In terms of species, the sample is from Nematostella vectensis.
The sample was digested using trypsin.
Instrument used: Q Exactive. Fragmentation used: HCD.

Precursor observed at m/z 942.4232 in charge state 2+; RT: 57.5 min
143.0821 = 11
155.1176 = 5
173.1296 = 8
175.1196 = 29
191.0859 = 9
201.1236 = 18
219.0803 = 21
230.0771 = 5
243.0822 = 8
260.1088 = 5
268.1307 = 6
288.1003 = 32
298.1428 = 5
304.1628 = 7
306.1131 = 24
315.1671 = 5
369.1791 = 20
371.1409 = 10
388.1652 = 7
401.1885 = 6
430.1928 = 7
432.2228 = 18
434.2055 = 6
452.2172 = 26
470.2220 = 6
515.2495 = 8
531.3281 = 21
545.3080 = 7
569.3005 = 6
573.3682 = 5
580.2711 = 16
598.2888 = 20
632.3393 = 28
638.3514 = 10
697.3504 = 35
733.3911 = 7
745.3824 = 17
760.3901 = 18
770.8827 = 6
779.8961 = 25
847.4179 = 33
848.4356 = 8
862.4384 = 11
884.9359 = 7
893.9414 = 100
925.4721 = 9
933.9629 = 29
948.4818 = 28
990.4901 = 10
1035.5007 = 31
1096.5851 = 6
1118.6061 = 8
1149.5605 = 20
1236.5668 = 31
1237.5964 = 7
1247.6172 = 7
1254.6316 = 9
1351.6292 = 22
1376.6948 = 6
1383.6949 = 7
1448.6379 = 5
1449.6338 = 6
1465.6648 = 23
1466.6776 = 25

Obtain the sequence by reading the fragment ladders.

The precursor m/z of 942.4232 at charge 2+ translates to a neutral mass of 1882.832 Da.

y ions, from the C-terminus, starting at water plus a proton (19.018):
y1 175.1196: +156.1018 = R
y2 304.1628: +129.0432 = E
y3 432.2228: +128.0600 = Q
y4 545.3080: +113.0852 = L/I
y5 632.3393: +87.0313 = S
y6 760.3901: +128.0508 = Q
y7 847.4179: +87.0278 = S
y8 948.4818: +101.0639 = T
y9 1035.5007: +87.0189 = S
y10 1149.5605: +114.0598 = N
y12 1351.6292: +202.0687 = a gap consistent with A + M, or D + S
y13 1465.6648: +114.0356 = N
Remainder from the last y ion to MH+: 418.17 = a stretch of undetermined residues

The b series is read from the N-terminus and starts from a proton (1.007):
b2 219.0803: +218.0730 = a gap consistent with A + M(+15.99), or M + S
b3 306.1131: +87.0328 = S

Across the two ladders, b 306.1131 to the complement of y 1465.6648: 113.07 = L/I

Sequence with mass gaps: [218.0730 Da]SLN[202.0687 Da]NSTSQSLQER. Read L as L or I.

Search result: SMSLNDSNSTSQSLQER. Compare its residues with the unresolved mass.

218.0730 Da is SM, whose residues add up to 218.073.
202.0687 Da is DS, whose residues add up to 202.059.
Its calculated mass is 1882.833 Da, and the precursor gives 1882.832.

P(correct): 99%
Peak labels:
175.1196	y1
304.1628	y2
432.2228	y3
545.3080	y4
632.3393	y5
760.3901	y6
847.4179	y7
948.4818	y8
1035.5007	y9
1149.5605	y10
1236.5668	y11
1351.6292	y12
1465.6648	y13
219.0803	b2
306.1131	b3
1448.6379	y13-NH3
288.1003	b3-H2O
401.1885	b4-H2O
191.0859	a2
315.1671	int(SLN)
430.1928	int(SLND)
1449.6338	y13-NH3 isotope
1466.6776	y13 isotope